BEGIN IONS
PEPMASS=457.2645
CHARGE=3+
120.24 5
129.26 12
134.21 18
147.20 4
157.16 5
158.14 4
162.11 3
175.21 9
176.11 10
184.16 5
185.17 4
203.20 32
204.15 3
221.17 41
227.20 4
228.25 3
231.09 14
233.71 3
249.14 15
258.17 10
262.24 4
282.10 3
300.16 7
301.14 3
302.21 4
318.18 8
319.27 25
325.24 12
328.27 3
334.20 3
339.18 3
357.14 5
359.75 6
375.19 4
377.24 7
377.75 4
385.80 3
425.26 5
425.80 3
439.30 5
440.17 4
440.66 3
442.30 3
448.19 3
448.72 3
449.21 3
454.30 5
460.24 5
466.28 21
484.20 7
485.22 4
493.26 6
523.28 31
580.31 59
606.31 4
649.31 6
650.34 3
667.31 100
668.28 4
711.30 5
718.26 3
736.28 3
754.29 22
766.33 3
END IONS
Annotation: y1 +K at 147.20, y8(2+) at 466.28, b6 at 667.31, b7 +V at 766.33, y2-17 at 231.09, b6-18(2+) at 325.24, a1 or y1-18 at 129.26, b6+i at 668.28
Proposed peptide: RGPQVEVKEVTK (90%)
Mods: none
Precursor mass error: -0.6 ppm
Matched intensity: 27%
Cleavages seen: 4 of 11
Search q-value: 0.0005
Neutral mass: 1368.772 Da
Order not fixed by the main ion series: R1-Q4, V5-E6, K8-T11

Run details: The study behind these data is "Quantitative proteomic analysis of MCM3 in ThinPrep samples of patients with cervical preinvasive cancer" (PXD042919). The sample comes from Homo sapiens. Conditions of this sample: material: cervical cytology cells (ThinPrep liquid-based sample); method: Orbitrap Fusion Lumos, DDA. Digested with trypsin. Low-resolution MS/MS; allow 0.5 m/z on fragment masses.